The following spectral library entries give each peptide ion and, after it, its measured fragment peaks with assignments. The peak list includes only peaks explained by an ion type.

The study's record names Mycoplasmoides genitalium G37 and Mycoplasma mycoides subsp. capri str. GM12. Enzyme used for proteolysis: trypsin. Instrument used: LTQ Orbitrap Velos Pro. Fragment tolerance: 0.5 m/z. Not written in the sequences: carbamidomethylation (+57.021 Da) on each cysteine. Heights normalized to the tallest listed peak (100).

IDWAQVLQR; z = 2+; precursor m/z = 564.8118
303.2	18	y2
416.3	34	y3
486.3	16	b4
515.3	31	y4
614.3	15	b5
643.4	51	y5
713.4	20	b6
714.4	44	y6
826.5	24	b7
883.5	18	y7-NH3
900.5	100	y7
954.6	20	b8
Confidence in the match: 99%